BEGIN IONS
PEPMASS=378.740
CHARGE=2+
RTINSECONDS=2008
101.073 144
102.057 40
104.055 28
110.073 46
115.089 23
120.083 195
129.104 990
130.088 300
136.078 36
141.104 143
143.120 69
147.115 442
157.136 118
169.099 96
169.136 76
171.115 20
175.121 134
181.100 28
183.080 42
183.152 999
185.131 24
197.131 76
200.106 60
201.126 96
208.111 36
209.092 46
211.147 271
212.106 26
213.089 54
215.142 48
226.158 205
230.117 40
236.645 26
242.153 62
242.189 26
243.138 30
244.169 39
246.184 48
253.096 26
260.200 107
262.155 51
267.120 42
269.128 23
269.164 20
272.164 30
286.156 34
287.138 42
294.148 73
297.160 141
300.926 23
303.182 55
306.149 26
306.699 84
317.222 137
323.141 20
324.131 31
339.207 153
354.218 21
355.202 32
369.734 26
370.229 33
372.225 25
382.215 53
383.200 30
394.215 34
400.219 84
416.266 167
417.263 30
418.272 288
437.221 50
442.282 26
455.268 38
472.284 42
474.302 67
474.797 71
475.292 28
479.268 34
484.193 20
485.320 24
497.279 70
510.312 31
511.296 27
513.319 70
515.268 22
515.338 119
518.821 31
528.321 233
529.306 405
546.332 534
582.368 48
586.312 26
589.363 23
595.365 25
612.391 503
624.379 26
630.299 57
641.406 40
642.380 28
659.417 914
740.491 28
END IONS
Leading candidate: PLQTGLK (0.70); alternatively PLQTGIK (0.30)
The sequence fits with Ile and with Leu.
Explained peaks, taking the likeliest candidate:
101.07,Imm-Q
129.10,y1-H2O
130.09,y1-NH3
143.12,int(GL-CO)
147.12,y1
171.12,int(GL)
183.15,a2
201.13,y4-NH3++
211.15,b2
212.11,int(QT-H2O)
230.12,int(QT)
242.15,int(LQ)
242.19,y2-H2O
260.20,y2
269.13,int(QTG-H2O)
272.16,int(TGL)
287.14,int(QTG)
317.22,y3
339.21,b3
369.73,parent-H2O++
370.23,parent-NH3++
418.27,y4
479.27,b5-H2O
497.28,b5
528.32,y5-H2O
529.31,y5-NH3
546.33,y5
641.41,y6-H2O
659.42,y6

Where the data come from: Recorded for this sample: material: bacterial cells; medium: meat simulation medium; time: exponential growth phase. The proteins were cleaved with trypsin. How were the spectra acquired? On Q Exactive HF-X, using HCD.